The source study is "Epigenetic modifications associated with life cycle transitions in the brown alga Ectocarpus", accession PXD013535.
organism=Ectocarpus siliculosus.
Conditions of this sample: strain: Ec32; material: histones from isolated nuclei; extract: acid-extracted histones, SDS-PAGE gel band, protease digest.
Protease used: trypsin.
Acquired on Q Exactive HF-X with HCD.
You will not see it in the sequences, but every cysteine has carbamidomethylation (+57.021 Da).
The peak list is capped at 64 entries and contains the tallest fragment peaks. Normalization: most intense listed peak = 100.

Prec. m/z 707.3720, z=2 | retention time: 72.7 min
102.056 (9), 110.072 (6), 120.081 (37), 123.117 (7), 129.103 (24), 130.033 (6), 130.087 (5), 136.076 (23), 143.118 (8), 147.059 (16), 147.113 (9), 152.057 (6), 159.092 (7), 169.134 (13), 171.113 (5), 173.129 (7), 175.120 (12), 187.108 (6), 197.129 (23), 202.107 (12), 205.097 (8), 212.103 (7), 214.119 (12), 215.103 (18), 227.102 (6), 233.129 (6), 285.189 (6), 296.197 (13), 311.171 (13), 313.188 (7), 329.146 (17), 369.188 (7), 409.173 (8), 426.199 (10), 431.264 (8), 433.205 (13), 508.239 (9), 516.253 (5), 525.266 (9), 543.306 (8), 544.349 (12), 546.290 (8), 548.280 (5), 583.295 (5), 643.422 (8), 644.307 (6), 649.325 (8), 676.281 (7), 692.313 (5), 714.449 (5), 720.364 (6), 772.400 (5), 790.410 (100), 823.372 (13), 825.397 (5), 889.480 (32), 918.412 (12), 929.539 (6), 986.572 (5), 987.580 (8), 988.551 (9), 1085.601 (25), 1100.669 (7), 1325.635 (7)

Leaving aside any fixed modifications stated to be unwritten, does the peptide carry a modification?
No, there is none to report.

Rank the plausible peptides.
VDNPVVPFLGGGDK
Posterior probability: 0.99

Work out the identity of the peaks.
120.081 [F immonium] | 129.103 [y1-H2O] | 130.087 [y1-NH3] | 143.118 [int(LG-CO)] | 147.113 [y1] | 169.134 [int(PV-CO)] | 171.113 [int(LG)] | 187.108 [a2] | 197.129 [int(PV)] | 212.103 [int(NP)] | 215.103 [b2] | 296.197 [int(PVV)] | 311.171 [int(NPV)] | 329.146 [b3] | 409.173 [b4-NH3] | 426.199 [b4] | 433.205 [y5] | 508.239 [b5-NH3] | 525.266 [b5] | 543.306 [y11^2] | 546.290 [y6] | 649.325 [y13-NH3^2] | 772.400 [y8-H2O] | 790.410 [y8] | 889.480 [y9] | 988.551 [y10] | 1085.601 [y11]

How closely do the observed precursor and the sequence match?
Expected m/z 707.3723; deviation -0.4 ppm.

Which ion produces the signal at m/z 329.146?
Ion b3 is the peak at m/z 329.146: the first 3 residues (VDN), charge 1+.

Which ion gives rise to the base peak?
mz=790.410; ion=y8; description=the last 8 residues (PFLGGGDK), charge 1+

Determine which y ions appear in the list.
y1, y5, y6, y8, y9, y10 and y11.